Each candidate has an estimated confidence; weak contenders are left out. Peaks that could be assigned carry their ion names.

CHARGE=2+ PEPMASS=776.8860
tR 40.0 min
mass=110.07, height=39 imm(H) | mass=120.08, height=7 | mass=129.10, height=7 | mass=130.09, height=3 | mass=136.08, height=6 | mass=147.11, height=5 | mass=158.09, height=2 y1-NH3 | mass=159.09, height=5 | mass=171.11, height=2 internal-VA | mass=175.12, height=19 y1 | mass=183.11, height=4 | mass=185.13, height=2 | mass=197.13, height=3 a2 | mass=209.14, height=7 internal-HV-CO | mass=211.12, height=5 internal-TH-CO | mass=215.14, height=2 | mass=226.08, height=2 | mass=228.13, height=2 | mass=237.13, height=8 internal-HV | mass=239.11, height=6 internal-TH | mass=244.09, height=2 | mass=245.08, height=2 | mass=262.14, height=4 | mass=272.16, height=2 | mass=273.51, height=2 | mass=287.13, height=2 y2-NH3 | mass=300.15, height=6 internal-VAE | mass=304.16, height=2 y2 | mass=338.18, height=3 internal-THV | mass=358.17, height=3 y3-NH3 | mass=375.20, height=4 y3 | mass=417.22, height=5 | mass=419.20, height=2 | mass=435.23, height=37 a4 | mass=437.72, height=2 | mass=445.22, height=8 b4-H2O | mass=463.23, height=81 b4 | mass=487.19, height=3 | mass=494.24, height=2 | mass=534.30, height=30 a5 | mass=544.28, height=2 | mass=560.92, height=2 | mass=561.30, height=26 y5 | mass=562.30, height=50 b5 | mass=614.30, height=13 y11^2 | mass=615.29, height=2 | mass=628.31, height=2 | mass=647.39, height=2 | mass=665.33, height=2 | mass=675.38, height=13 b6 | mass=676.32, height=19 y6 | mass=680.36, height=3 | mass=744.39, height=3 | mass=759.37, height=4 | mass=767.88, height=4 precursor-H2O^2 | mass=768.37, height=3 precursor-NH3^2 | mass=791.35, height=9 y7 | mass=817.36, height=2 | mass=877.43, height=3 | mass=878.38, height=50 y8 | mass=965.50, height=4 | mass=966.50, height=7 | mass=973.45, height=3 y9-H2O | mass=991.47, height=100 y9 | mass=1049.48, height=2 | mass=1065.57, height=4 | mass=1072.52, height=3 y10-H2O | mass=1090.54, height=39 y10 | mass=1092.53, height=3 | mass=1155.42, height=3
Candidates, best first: {"(-17.03)-QLTHVLSDDSVAER": "firm, 99%"}
Chemical formula: C65H105N19O25; Theoretical neutral mass: 1551.7529 Da; Precursor error: +2.9 ppm; Intensity explained: 83%; Backbone bonds with an ion: 10 of 13; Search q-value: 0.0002; Measured neutral mass: 1551.757 Da; Order not shown by the fragments: Q1-T3, S10-V11

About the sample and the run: Proteolysis: trypsin. Tandem mass spectra were obtained on Q Exactive by means of HCD fragmentation.